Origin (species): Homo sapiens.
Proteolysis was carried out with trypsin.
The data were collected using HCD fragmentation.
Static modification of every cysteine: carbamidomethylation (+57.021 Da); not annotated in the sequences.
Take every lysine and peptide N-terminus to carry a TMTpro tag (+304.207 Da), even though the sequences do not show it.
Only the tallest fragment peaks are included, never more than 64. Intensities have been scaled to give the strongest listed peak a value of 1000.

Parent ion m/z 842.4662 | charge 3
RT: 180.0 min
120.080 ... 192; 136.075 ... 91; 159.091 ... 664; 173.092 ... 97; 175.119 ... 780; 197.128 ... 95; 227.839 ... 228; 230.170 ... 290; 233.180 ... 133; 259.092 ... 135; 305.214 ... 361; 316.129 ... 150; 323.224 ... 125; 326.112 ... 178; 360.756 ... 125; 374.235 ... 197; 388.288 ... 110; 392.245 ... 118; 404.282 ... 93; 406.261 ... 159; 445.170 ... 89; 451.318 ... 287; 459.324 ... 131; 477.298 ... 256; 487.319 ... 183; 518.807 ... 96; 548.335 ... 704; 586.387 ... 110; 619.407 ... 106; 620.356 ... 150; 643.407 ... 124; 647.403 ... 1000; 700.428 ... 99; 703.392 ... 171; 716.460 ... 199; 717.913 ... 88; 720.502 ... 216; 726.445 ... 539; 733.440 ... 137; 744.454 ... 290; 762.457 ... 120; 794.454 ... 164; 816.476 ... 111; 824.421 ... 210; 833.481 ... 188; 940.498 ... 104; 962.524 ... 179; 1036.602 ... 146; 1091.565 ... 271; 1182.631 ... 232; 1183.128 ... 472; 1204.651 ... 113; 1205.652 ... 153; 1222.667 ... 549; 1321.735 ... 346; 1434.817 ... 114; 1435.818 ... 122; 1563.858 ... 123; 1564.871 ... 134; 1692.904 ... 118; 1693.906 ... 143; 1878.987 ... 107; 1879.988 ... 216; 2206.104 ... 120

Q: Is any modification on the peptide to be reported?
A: No, there is none to report.

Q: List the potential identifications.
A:
  TAAVWEEIVGESNDKLR (0.99)

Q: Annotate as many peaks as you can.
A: 159.091: imm. W, 175.119: y1, 259.092: internal EE, 305.214: cleaved tag, 316.129: internal WE, 360.756: y3 2+, 406.261: b1, 445.170: internal WEE, 477.298: b2, 518.807: y6 2+, 548.335: b3, 619.407: a4, 647.403: b4, 717.913: y10 2+, 720.502: y3, 833.481: b5, 962.524: b6, 1036.602: y6, 1091.565: b7, 1204.651: b8, 1205.652: y8-NH3, 1222.667: y8, 1321.735: y9, 1434.817: y10, 1435.818: y10 13C, 1563.858: y11, 1564.871: y11 13C, 1692.904: y12, 1693.906: y12 13C, 1878.987: y13, 1879.988: y13 13C

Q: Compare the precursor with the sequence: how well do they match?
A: With a calculated m/z of 842.4667, the error comes to -0.6 ppm.

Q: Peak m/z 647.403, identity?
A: m/z: 647.403 | Ion: b4 | Description: the first 4 residues (TAAV), charge 1+

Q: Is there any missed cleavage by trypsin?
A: Yes, 1: after K15.

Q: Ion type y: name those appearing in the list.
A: y1, y3, y6, y8, y9, y10, y11, y12 and y13.